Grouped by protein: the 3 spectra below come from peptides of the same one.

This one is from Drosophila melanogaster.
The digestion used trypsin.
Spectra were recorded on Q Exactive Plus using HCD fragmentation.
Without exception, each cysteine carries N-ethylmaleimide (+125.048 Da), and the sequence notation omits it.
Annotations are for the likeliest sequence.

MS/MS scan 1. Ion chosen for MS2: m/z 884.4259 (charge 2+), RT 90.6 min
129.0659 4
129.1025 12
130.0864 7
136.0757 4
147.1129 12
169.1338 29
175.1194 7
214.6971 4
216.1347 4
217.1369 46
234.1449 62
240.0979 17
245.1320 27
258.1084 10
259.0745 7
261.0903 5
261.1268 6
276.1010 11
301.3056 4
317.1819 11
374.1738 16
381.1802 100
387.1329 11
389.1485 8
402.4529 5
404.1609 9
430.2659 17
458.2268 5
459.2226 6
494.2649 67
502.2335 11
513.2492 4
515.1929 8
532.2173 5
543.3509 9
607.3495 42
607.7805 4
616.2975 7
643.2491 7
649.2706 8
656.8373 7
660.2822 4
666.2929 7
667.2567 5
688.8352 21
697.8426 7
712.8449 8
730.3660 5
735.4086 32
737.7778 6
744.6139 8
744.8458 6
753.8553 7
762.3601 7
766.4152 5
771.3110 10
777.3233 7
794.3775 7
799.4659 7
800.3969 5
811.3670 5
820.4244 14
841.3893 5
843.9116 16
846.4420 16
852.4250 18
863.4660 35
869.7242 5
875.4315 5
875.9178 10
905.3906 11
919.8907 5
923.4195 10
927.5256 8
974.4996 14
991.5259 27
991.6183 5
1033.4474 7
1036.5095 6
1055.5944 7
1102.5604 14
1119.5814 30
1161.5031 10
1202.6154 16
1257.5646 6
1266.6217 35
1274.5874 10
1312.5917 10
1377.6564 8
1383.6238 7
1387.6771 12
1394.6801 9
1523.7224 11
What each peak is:
mz,ion
147.11,y1 +K
234.14,y2 +S
381.18,y3 +M(ox)
494.26,y4 +L
607.35,y5 +L
735.41,y6 +Q
863.47,y7 +Q
991.53,y8 +Q
1119.58,y9 +Q
1266.62,y10 +M(ox)
1394.68,y11 +Q
697.84,y11 2+
1523.72,y12 +E
762.36,y12 2+
245.13,b2 +LM
374.17,b3 +E
502.23,b4 +Q
649.27,b5 +M(ox)
777.32,b6 +Q
905.39,b7 +Q
1033.45,b8 +Q
1161.50,b9 +Q
1274.59,b10 +L
1387.68,b11 +L
129.10,y1-H2O
130.09,y1-NH3
216.13,y2-H2O
317.18,y3-CH4SO
430.27,y4-CH4SO
543.35,y5-CH4SO
799.47,y7-CH4SO
846.44,y7-NH3
927.53,y8-CH4SO
974.50,y8-NH3
1102.56,y9-NH3
1202.62,y10-CH4SO
1377.66,y11-NH3
688.84,y11-H2O 2+
730.37,y12-CH4SO 2+
753.86,y12-NH3 2+
841.39,b7-CH4SO
1257.56,b10-NH3
217.14,a2
852.43,parent-CH4SO 2+
875.92,parent-NH3 2+
240.10,internal EQ-H2O
258.11,internal EQ
261.09,internal ME
261.13,internal LM(ox)
276.10,internal QM(ox)
389.15,internal MEQ
404.16,internal QM(ox)Q
532.22,internal QM(ox)QQ
Peptide candidates:
1. LMEQM(ox)QQQQLLM(ox)SK: confident, 99%

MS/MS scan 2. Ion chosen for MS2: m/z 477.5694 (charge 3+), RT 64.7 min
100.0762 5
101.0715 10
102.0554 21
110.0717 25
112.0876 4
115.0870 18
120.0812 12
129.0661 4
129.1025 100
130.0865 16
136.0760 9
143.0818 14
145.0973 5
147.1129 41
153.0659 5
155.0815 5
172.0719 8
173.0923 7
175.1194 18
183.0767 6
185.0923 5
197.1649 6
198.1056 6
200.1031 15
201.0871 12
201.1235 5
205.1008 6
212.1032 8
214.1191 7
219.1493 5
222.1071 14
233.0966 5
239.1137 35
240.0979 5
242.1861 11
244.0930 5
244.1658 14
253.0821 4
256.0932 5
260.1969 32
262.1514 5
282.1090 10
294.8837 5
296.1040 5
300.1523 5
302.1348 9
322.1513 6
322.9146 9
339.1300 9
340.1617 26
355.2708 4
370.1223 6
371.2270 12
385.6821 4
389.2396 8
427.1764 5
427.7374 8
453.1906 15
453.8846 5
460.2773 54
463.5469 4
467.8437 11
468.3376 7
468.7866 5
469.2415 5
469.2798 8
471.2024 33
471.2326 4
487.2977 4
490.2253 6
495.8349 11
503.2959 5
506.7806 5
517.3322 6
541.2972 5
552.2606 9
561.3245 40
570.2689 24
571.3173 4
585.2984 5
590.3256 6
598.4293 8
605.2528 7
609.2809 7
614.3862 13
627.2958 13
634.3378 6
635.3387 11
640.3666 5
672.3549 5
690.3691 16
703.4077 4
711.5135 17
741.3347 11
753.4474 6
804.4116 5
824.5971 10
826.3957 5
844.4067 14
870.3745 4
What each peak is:
mz,ion
147.11,y1 +K
260.20,y2 +L
389.24,y3 +E
460.28,y4 +A
561.32,y5 +T
690.37,y6 +E
804.41,y7 +N
239.11,b2 +TH
340.16,b3 +T
471.20,b4 +M
570.27,b5 +V
627.30,b6 +G
741.33,b7 +N
870.37,b8 +E
129.10,y1-H2O
130.09,y1-NH3
242.19,y2-H2O
371.23,y3-H2O
672.35,y6-H2O
844.41,y8-NH3
322.15,b3-H2O
453.19,b4-H2O
552.26,b5-H2O
609.28,b6-H2O
427.18,b8-NH3 2+
145.10,internal TA-CO
155.08,internal TA-H2O
172.07,internal GN
173.09,internal TA
183.08,internal AE-H2O
201.09,internal AE
205.10,internal TM-CO
233.10,internal TM
244.09,internal NE
302.13,internal ETA
102.06,Imm-E
110.07,Imm-H
Peptide candidates:
1. THTMVGNETAELK: confident, 99%

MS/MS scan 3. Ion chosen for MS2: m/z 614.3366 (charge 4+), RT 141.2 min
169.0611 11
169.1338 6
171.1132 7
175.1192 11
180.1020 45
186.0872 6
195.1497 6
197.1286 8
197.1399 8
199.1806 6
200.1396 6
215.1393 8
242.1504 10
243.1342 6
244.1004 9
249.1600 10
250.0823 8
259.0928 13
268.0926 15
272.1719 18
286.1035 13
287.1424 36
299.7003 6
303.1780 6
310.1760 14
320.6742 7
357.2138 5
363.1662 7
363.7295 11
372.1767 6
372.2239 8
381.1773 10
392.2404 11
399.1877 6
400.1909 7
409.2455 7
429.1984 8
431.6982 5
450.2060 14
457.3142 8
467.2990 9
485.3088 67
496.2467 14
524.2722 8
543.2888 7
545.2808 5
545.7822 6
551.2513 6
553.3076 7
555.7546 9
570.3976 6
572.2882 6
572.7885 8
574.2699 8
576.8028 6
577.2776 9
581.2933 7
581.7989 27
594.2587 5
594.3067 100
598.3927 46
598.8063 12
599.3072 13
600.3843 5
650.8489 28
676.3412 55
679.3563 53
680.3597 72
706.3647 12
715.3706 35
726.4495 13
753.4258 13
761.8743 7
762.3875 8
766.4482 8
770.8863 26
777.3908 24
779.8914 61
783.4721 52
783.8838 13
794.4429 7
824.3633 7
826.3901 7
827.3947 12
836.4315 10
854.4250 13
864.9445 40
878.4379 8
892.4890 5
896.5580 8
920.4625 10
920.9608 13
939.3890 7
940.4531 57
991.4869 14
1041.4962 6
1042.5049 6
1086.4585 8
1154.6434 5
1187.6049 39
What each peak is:
mz,ion
310.18,y2 +YK
409.25,y3 +V
524.27,y4 +D
854.43,y7 +SKD
991.49,y8 +H
496.25,y8 2+
545.78,y9 2+ +V
1187.60,y10 +P
594.31,y10 2+
650.85,y11 2+ +I
715.37,y12 2+ +E
779.89,y13 2+ +E
836.43,y14 2+ +L
864.94,y15 2+ +G
372.22,b4
485.31,b5 +I
598.39,b6 +I
299.70,b6 2+
726.45,b7 +Q
363.73,b7 2+
783.47,b8 +G
392.24,b8 2+
896.56,b9 +L
1154.64,b11 +EE
706.36,y12-H2O 2+
770.89,y13-H2O 2+
920.46,y16-NH3 2+
467.30,b5-H2O
766.45,b8-NH3
457.31,a5
570.40,a6
169.13,internal PV-CO
171.11,internal GL
186.09,internal QG
197.13,internal PV
215.14,internal LE-CO
242.15,internal IQ
243.13,internal LE
259.09,internal EE
357.21,internal GSVI
372.18,internal LEE
429.20,internal GLEE
920.96,y16-NH3 2+ isotope
Peptide candidates:
1. KGSVIIQGLEEIPVHSKDDVYK: confident, 99%

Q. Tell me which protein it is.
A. Kinesin-like protein Klp61F (Klp61F, P46863).

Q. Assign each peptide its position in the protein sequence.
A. THTMVGNETAELK (110-122), KGSVIIQGLEEIPVHSKDDVYK (187-208), LMEQMQQQQLLMSK (629-642).

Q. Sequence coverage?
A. Covered residues: 49/1066 (5%).